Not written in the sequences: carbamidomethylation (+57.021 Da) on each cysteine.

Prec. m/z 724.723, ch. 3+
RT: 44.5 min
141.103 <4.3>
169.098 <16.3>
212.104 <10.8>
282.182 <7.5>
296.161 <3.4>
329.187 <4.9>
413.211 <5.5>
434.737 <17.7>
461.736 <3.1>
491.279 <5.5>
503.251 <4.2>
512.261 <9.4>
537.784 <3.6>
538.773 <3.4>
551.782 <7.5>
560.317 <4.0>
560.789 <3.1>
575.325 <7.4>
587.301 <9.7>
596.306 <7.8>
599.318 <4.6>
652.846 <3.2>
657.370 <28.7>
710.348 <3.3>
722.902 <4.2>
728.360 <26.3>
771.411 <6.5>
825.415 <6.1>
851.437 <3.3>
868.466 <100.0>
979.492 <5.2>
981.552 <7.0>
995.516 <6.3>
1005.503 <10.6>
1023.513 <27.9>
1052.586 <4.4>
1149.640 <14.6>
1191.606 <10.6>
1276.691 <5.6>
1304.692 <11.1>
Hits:
- Q(deam)LRAEEPPTPALPNPGQLSR (0.99)
Chemical formula: C94H154N28O31 | Monoisotopic mass: 2171.1335 Da | Bond coverage: 11 of 19 | Taxon: Homo sapiens | Stretches of unproven order: Q1-E5, G16-R20
Fragment annotation:
mz,ion
560.317,y5
657.370,y6
329.187,y6++
771.411,y7
868.466,y8
434.737,y8++
981.552,y9
491.279,y9++
1052.586,y10
1149.640,y11
575.325,y11++
722.902,y14++
599.318,b5
728.360,b6
825.415,b7
413.211,b7++
461.736,b8++
1023.513,b9
512.261,b9++
560.789,b10++
1191.606,b11
596.306,b11++
1304.692,b12
652.846,b12++
851.437,y8-NH3
710.348,b6-H2O
1005.503,b9-H2O
503.251,b9-H2O++
551.782,b10-H2O++
587.301,b11-H2O++
995.516,a9
1276.691,a12
141.103,internal-PA-CO
169.098,internal-PA
212.104,internal-PN
282.182,internal-PAL
296.161,internal-PPT

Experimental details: The sample originates from Homo sapiens. Fragmented by HCD.